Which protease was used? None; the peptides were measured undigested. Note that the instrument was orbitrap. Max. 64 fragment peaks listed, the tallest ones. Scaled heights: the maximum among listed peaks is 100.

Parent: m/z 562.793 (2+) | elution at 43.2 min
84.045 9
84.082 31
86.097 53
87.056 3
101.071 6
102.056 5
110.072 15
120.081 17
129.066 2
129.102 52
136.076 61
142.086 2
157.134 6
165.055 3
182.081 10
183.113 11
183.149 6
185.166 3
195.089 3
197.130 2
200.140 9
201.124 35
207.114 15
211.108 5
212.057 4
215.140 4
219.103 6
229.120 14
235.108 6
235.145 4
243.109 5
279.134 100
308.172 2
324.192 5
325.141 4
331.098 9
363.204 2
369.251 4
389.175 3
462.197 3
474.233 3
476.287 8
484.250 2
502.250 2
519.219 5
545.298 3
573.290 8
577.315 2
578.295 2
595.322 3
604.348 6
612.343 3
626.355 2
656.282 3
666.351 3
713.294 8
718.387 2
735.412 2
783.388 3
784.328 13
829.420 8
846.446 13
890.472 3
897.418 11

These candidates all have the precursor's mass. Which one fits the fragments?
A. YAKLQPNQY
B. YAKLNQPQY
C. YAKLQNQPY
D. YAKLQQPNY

Selected: C, YAKLQNQPY. Counting the matched b and y ions gives 6 for A, 6 for B, 9 for C and 6 for D.

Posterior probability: 0.99
Peak identities:
* 182.081 = y1
* 279.134 = y2
* 890.472 = y7
* 235.108 = b2
* 363.204 = b3
* 476.287 = b4
* 604.348 = b5
* 718.387 = b6
* 846.446 = b7
* 829.420 = b7-NH3
* 207.114 = a2
* 200.140 = int AK
* 243.109 = int QN
* 484.250 = int LQNQ
* 84.045 = immonium Q-NH3
* 84.082 = immonium K-NH3
* 86.097 = immonium L/I
* 87.056 = immonium N
* 101.071 = immonium Q
* 136.076 = immonium Y